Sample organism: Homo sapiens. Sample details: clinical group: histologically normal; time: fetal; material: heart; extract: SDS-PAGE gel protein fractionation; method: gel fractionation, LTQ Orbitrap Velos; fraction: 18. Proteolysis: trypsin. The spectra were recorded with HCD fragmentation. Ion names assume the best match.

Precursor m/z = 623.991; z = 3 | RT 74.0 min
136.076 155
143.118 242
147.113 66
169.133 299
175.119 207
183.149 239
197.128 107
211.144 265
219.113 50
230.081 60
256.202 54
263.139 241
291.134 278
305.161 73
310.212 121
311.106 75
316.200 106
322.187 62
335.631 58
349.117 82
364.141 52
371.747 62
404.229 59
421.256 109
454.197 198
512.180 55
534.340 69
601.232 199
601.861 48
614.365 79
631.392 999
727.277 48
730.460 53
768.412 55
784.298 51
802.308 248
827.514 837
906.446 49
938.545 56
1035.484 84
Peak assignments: {"175.119": "y_1", "322.187": "y_2", "421.256": "y_3", "534.340": "y_4", "631.392": "y_5", "316.200": "y_5++", "730.460": "y_6", "827.514": "y_7", "601.232": "b_4", "802.308": "b_7", "305.161": "y_2-NH3", "404.229": "y_3-NH3", "614.365": "y_5-NH3", "938.545": "y_8-NH3", "727.277": "b_6-H2O", "784.298": "b_7-H2O", "169.133": "internal-PV-CO", "183.149": "internal-PI-CO", "197.128": "internal-PV", "211.144": "internal-PI", "310.212": "internal-VPI", "136.076": "Imm-Y"}
Candidates:
#1 (+42.01)-TYYMSGGLQPVPIVFR 99%
PTMs: acetylation on the N-terminus
Molecular formula: C88H132N20O23S
Matched intensity: 71%
Bond coverage: 9 of 15
Source protein: Pyruvate dehydrogenase E1 component subunit beta, mitochondrial (PDHB, P11177)
Location: 130-145
Species: Homo sapiens
Precursor neutral mass: 1868.951 Da